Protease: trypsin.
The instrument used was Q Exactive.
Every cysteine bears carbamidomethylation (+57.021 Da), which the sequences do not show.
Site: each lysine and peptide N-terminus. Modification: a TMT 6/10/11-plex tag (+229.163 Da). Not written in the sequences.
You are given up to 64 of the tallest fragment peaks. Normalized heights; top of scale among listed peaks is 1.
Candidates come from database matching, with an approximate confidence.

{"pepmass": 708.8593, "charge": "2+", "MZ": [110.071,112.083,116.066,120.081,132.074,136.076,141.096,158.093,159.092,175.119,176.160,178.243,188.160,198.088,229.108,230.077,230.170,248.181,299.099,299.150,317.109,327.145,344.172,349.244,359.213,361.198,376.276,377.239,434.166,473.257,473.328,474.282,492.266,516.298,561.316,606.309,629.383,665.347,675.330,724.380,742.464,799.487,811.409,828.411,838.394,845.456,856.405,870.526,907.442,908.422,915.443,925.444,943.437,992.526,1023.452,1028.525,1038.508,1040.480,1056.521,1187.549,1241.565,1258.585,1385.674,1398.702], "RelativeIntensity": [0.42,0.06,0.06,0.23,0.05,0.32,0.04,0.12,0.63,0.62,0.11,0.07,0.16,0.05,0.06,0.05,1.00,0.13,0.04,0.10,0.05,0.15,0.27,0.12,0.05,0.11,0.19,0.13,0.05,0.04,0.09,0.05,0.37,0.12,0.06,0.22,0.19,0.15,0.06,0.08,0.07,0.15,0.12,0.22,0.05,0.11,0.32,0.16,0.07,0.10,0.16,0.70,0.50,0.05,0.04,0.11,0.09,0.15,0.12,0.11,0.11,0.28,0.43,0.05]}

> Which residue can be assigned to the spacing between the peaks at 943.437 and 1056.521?
Subtraction gives 113.084, which matches the residue mass of leucine or isoleucine (L/I) (113.084).

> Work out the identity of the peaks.
175.12 [y1] | 361.20 [y2] | 474.28 [y3] | 561.32 [y4] | 724.38 [y5] | 811.41 [y6] | 1040.48 [y8] | 377.24 [b1] | 492.27 [b2] | 606.31 [b3] | 856.41 [b5] | 943.44 [b6] | 1056.52 [b7] | 158.09 [y1-NH3] | 344.17 [y2-NH3] | 907.44 [y7-H2O] | 908.42 [y7-NH3] | 1023.45 [y8-NH3] | 675.33 [b4-H2O] | 838.39 [b5-H2O] | 1038.51 [b7-H2O] | 349.24 [a1] | 828.41 [a5] | 915.44 [a6] | 1028.53 [a7] | 230.08 [int. DN] | 299.10 [int. DNS-H2O] | 317.11 [int. DNS] | 120.08 [imm. F] | 136.08 [imm. Y] | 159.09 [imm. W] | 230.17 [cleaved tag]

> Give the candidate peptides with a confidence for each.
FDNSYSLWR
Estimated confidence: 99%

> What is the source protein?
Golgi resident protein GCP60 (ACBD3, Q9H3P7), residues 508 to 516.

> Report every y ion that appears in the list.
y1, y2, y3, y4, y5, y6 and y8.

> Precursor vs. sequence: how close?
We calculate m/z 708.8591, so the error is +0.3 ppm.

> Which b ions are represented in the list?
b1, b2, b3, b5, b6 and b7.